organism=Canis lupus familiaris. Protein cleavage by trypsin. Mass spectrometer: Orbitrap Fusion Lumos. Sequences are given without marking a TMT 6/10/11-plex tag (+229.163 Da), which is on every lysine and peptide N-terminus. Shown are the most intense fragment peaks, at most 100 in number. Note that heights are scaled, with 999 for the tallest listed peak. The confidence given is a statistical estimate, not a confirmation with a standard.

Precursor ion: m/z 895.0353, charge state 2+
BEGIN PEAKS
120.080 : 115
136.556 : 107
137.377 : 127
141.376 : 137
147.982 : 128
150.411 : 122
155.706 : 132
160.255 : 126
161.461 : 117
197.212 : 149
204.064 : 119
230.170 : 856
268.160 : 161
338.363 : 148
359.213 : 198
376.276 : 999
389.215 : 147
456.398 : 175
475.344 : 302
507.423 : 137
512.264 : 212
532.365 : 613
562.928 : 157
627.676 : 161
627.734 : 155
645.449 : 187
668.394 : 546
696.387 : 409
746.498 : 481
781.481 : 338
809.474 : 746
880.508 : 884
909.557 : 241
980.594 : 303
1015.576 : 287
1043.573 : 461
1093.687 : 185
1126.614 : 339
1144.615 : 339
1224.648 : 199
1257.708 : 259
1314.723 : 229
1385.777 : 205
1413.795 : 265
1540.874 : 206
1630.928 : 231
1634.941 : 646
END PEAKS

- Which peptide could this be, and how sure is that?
  EH[Oxidation]ALLAYTLGVK
Confidence in the match: 90%

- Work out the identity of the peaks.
  376.276 -> y1 +K | 475.344 -> y2 +V | 532.365 -> y3 +G | 645.449 -> y4 +L | 746.498 -> y5 +T | 909.557 -> y6 +Y | 980.594 -> y7 +A | 1093.687 -> y8 +L | 359.213 -> b1 +E | 512.264 -> b2 +H[Oxidation] | 696.387 -> b4 +AL | 809.474 -> b5 +L | 880.508 -> b6 +A | 1043.573 -> b7 +Y | 1144.615 -> b8 +T | 1257.708 -> b9 +L | 1314.723 -> b10 +G | 1413.795 -> b11 +V | 1126.614 -> b8-18 | 668.394 -> a4 | 781.481 -> a5 | 1015.576 -> a7 | 230.170 -> intact tag

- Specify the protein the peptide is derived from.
  Eukaryotic translation elongation factor 1 alpha 2 (EEF1A2, A0A8I3PLF2), residues 283 to 294 (other genes whose proteins hold it: 57).